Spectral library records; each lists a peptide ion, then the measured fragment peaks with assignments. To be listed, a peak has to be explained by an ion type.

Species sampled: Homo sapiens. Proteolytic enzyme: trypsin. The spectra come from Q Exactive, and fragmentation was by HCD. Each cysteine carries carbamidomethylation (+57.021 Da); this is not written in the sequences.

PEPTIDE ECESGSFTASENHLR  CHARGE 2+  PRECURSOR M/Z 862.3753
120.081 (133) "Imm-F"
133.043 (148) "Imm-C(cam)"
173.092 (96) "int TA"
175.119 (657) "y1"
199.071 (334) "int ES-H2O"
217.082 (82) "int ES"
262.084 (154) "a2"
272.069 (833) "b2-H2O"
288.202 (250) "y2"
290.080 (547) "b2"
401.111 (265) "b3-H2O"
419.121 (94) "b3"
425.262 (227) "y3"
488.141 (104) "b4-H2O"
522.277 (90) "y4-NH3"
539.303 (417) "y4"
668.348 (224) "y5"
738.355 (90) "y6-NH3"
755.381 (670) "y6"
826.417 (802) "y7"
910.441 (104) "y8-NH3"
927.465 (999) "y8"
1074.531 (618) "y9"
1161.564 (352) "y10"
1218.583 (582) "y11"
1305.615 (633) "y12"
1416.660 (84) "y13-H2O"
1417.645 (93) "y13-NH3"
1434.655 (281) "y13"
Reliability: 99%

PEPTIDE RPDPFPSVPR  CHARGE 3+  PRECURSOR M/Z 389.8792
88.040 (46) "Imm-D"
112.087 (33) "Imm-R-NH3"
120.081 (999) "Imm-F"
157.097 (47) "int PS-CO"
157.108 (25) "y1-H2O"
158.092 (39) "y1-NH3"
167.081 (46) "int PS-H2O"
175.119 (139) "y1"
185.091 (68) "int PS"
254.160 (89) "b2"
255.144 (250) "y2-NH3"
272.171 (190) "y2"
278.166 (77) "y5++"
351.176 (150) "b3-H2O"
369.187 (435) "b3"
371.239 (45) "y3"
458.271 (246) "y4"
466.240 (225) "b4"
537.313 (81) "y5-H2O"
555.325 (426) "y5"
585.315 (95) "a5"
613.311 (55) "b5"
Reliability: 99%